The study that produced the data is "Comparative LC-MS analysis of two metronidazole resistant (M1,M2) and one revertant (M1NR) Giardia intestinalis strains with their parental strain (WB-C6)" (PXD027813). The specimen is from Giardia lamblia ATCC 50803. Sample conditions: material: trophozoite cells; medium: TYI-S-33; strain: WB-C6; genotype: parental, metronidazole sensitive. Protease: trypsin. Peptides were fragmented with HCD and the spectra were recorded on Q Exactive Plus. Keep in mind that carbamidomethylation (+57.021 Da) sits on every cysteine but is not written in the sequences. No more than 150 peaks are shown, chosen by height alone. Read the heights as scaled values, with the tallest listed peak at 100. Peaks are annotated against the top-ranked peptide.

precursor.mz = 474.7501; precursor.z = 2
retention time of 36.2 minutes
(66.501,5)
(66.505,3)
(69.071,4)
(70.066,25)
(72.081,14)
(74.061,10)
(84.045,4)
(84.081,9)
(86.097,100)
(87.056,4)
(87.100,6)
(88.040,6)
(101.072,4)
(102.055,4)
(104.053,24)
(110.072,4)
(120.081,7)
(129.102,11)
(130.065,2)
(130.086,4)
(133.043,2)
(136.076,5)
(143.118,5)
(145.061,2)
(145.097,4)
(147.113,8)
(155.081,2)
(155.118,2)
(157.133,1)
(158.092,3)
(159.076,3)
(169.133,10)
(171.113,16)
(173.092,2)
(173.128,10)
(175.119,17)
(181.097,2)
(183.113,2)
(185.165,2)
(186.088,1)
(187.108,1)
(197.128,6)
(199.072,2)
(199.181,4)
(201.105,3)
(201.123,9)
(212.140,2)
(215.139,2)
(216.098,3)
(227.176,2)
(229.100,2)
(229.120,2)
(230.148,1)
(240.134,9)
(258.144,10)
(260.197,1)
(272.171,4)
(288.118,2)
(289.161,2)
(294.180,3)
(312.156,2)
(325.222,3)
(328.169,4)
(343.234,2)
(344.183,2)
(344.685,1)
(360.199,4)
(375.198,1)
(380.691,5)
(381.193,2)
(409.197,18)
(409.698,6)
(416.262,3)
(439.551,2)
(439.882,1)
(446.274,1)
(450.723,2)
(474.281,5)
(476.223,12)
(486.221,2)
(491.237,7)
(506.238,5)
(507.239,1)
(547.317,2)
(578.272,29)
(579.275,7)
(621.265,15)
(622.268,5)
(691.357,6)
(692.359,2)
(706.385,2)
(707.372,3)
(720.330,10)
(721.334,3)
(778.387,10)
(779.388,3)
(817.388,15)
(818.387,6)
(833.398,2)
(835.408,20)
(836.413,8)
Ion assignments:
m/z 86.10: Imm-L/I
m/z 87.06: Imm-N
m/z 87.10: Imm-L/I M+1
m/z 104.05: Imm-M
m/z 143.12: a(2)
m/z 145.06: GS internal
m/z 158.09: y(1)-NH3
m/z 171.11: b(2)
m/z 173.13: SL-CO internal
m/z 175.12: y(1)
m/z 183.11: SL-H2O internal
m/z 186.09: AN internal
m/z 201.12: SL internal
m/z 230.15: a(3)
m/z 240.13: b(3)-H2O
m/z 258.14: b(3)
m/z 289.16: y(2)
m/z 360.20: y(3)
m/z 380.69: y(7)-H2O++
m/z 381.19: y(7)-H2O++ M+1
m/z 491.24: y(4)
m/z 578.27: y(5)
m/z 579.28: y(5) M+1
m/z 691.36: y(6)
m/z 692.36: y(6) M+1
m/z 778.39: y(7)
m/z 779.39: y(7) M+1
m/z 835.41: y(8)
m/z 836.41: y(8) M+1
Peptide call: IGSLSMANR
Assignment confidence: 0.99
Theoretical neutral mass: 947.4859 Da | Error: -0.2 ppm | Explained intensity: 49% | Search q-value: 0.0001 | From protein: Peptidyl-prolyl cis-trans isomerase (GL50803_0017000, A8BJP8) | Protein positions: 111-119 | Organism: Giardia intestinalis | Measured neutral mass: 947.486 Da
Probable second peptide in the scan: MPVDMAER [z=2] - b(2) 229.10, b(3) 328.17, y(3) 375.20, y(4) 506.24, y(5) 621.27, y(6) 720.33, y(7) 817.39